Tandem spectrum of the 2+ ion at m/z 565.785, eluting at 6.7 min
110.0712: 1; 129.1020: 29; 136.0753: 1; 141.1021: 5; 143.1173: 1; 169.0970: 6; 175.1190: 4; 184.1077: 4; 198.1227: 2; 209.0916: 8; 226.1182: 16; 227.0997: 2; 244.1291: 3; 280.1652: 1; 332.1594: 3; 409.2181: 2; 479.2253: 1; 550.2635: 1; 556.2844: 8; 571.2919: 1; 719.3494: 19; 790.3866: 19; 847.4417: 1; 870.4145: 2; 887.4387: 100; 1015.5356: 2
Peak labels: 175.1190 y1; 409.2181 y3; 556.2844 y4; 719.3494 y5; 790.3866 y6; 887.4387 y7; 1015.5356 y8; 244.1291 b2; 870.4145 y7-NH3; 226.1182 b2-H2O; 227.0997 b2-NH3; 141.1021 internal PA-CO; 169.0970 internal PA; 332.1594 internal PAY; 479.2253 internal PAYF; 550.2635 internal PAYFA; 136.0753 imm. Y
ID: DKPAYFAYR
Confidence in the match: confident
Close rivals: n/a
Mods: none
Formula: C54H75N13O14
Calculated monoisotopic mass: 1129.5556 Da
Matched intensity: 80%
Bonds covered: 7 of 8
Neutral mass: 1129.555 Da
Order not shown by the fragments: A7-Y8

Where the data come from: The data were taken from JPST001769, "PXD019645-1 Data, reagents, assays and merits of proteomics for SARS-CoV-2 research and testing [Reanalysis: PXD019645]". The protein sample was treated with trypsin for digestion. Recorded on Orbitrap Fusion Lumos.